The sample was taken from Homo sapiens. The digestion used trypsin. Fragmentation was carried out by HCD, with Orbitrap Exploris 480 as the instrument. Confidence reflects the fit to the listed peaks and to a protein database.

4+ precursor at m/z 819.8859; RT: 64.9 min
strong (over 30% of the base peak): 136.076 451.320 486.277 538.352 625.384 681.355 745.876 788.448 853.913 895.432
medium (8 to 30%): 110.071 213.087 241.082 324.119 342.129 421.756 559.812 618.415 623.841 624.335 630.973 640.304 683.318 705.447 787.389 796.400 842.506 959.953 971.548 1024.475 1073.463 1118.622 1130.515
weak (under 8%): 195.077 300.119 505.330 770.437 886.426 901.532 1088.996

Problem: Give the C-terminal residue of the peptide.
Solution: Lysine, K.

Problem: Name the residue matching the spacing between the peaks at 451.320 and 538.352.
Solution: The interval measures 87.032 and matches serine (S), residue mass 87.032.

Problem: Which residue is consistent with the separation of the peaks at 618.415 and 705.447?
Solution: The interval measures 87.032 and matches serine (S), residue mass 87.032.

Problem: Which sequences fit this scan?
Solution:
1. (tmtpro)-SLLSHEFQDETDT(ph)EEETLYSSK(tmtpro): high

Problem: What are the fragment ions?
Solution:
mz,ion
625.384,y3
788.448,y4
538.352,y2
136.076,imm. Y
895.432,b13-98^2+
745.876,b10^2+
451.320,y1
681.355,b9^2+
853.913,b12^2+
486.277,b6^2+
959.953,b14-98^2+
623.841,b8^2+
705.447,b4
559.812,b7^2+
971.548,b6
796.400,b11^2+
618.415,b3
1024.475,b15-98^2+
787.389,b11-18^2+
110.071,imm. H
842.506,b5
1118.622,b7
421.756,b5^2+
1073.463,b15^2+
505.330,b2
1088.996,b16-98^2+
770.437,y4-18
901.532,y5

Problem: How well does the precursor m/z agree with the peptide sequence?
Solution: Theoretical m/z = 819.8887, thus error = -3.4 ppm.

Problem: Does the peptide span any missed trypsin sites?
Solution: Zero missed sites.